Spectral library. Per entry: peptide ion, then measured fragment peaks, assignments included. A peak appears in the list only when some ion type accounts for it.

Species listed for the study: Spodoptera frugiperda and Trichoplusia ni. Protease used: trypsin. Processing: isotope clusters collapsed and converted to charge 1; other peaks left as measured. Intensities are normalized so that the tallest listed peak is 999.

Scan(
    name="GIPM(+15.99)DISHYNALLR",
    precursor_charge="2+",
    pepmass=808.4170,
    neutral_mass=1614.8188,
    mzs=[110.072,136.076,143.118,153.102,158.092,171.113,175.119,201.123,225.099,245.096,263.070,271.174,288.203,360.122,401.288,472.323,473.207,586.368,749.431,886.490,955.504,973.522,1086.606,1201.633,1284.669,1348.670,1381.722,1427.708,1445.720],
    intensities=[115,148,215,100,30,43,310,62,36,209,34,32,64,342,41,50,88,160,340,460,88,825,261,487,306,119,999,63,539],
    assignment=["imm. H","imm. Y","a2","b2-18","y1-17","b2","y1","int(IS)","int(SH)","int(PM(+15.99))","int(M(+15.99)D)","y2-17","y2","int(PM(+15.99)D)","y3","y4","int(IPM(+15.99)D)","y5","y6","y7","y8-18","y8","y9","y10","y11-64","y11","y12-64","y12-18","y12"]
)
Confidence: high, 99%

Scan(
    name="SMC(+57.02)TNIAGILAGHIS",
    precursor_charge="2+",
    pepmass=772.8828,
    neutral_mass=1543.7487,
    mzs=[110.072,133.043,191.085,201.124,219.080,356.192,379.109,413.215,484.253,597.337,767.446,838.483],
    intensities=[999,760,407,167,255,269,152,287,261,237,209,403],
    assignment=["imm. H","imm. C(cam)","a2","y2-18","b2","y3","b3","y4","y5","y6","y8","y9"]
)
Confidence: high, 99%